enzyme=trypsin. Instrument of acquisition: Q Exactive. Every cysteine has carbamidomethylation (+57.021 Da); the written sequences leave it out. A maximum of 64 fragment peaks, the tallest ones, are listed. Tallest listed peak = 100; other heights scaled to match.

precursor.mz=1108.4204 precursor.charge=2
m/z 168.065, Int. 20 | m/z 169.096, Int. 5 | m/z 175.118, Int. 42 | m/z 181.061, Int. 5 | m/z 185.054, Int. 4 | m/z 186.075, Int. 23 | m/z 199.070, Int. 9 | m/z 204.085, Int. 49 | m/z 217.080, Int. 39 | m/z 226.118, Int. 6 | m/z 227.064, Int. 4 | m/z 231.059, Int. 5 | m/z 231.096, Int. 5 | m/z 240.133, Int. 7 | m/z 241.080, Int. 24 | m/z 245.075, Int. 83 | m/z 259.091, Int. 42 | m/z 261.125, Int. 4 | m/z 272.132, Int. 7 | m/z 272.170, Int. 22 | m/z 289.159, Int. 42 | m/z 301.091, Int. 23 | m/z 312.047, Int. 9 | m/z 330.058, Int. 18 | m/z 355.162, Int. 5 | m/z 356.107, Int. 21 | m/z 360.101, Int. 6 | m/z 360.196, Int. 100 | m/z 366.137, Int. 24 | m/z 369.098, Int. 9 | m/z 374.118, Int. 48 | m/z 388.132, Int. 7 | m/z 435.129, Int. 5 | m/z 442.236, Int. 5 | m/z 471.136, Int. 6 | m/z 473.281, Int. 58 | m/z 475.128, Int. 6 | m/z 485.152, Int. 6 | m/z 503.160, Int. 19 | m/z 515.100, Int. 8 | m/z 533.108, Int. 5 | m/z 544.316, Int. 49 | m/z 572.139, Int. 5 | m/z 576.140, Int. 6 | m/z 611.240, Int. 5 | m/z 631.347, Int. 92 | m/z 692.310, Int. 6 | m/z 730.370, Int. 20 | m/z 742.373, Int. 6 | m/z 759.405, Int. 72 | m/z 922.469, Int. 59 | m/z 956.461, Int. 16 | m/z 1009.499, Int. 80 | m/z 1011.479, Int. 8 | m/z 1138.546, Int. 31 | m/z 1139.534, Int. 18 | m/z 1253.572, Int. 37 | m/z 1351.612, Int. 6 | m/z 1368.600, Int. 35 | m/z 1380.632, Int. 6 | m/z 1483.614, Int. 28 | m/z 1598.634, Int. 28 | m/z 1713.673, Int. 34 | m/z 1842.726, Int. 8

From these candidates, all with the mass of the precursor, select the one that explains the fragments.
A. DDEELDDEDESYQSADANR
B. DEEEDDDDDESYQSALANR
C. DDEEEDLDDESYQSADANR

Choice B (DEEEDDDDDESYQSALANR).

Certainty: secure
Peak labels:
- y1+, 175.118
- a2+, 217.080
- b2-H2O+, 227.064
- internal-DD, 231.059
- internal-EE-CO, 231.096
- internal-EE-H2O, 241.080
- b2+, 245.075
- internal-EE, 259.091
- y2-NH3+, 272.132
- y2+, 289.159
- b3-H2O+, 356.107
- internal-EDD, 360.101
- y3+, 360.196
- b3+, 374.118
- internal-EEE, 388.132
- y4+, 473.281
- internal-EDDD, 475.128
- b4-H2O+, 485.152
- b4+, 503.160
- y5+, 544.316
- y6+, 631.347
- y7-NH3+, 742.373
- y7+, 759.405
- y8+, 922.469
- y9+, 1009.499
- y10+, 1138.546
- y11+, 1253.572
- y12+, 1368.600
- y13+, 1483.614
- y14+, 1598.634
- y15+, 1713.673
- y16+, 1842.726